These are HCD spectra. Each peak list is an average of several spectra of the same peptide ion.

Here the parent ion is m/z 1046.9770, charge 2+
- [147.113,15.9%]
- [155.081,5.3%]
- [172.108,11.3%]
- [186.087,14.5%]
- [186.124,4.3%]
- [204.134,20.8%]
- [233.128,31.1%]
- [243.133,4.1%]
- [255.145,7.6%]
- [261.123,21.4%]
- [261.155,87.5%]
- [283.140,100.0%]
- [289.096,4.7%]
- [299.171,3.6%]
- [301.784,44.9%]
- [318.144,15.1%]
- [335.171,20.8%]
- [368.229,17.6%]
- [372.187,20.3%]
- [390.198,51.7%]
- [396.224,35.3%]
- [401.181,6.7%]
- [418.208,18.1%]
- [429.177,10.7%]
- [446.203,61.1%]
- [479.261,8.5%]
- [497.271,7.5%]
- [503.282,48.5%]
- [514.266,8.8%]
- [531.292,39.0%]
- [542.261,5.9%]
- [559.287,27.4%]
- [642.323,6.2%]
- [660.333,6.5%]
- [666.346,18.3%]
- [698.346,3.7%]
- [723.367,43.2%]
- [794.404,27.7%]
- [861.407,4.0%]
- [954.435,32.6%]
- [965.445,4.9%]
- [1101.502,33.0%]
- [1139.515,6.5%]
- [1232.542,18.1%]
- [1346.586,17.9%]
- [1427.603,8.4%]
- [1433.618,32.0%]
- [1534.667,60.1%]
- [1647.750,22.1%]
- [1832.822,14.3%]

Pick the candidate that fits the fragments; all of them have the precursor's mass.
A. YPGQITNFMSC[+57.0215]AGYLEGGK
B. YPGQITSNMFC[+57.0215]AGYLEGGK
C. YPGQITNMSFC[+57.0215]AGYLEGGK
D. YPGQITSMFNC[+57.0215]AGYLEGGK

B = YPGQITSNMFC[+57.0215]AGYLEGGK. b and y ions with a match: 21 for A, 24 for B, 22 for C and 22 for D.

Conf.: 99%
Matched peaks: y_1 147.113, int(PG) 155.081, int(GQ) 186.087, y_2-H2O 186.124, y_2 204.134, a_2 233.128, int(LE) 243.133, b_2 261.123, y_3 261.155, int(PGQ) 283.140, int(C[+57.0215]AG) 289.096, int(GQI) 299.171, b_3 318.144, y_4-H2O 372.187, y_4 390.198, int(PGQI) 396.224, a_4 418.208, b_4-NH3 429.177, b_4 446.203, int(PGQIT) 497.271, y_5 503.282, a_5 531.292, b_5-NH3 542.261, b_5 559.287, b_6-H2O 642.323, b_6 660.333, y_6 666.346, y_7 723.367, y_8 794.404, b_8 861.407, y_9 954.435, y_18^2 965.445, y_10 1101.502, b_10 1139.515, y_11 1232.542, y_12 1346.586, b_13 1427.603, y_13 1433.618, y_14 1534.667, y_15 1647.750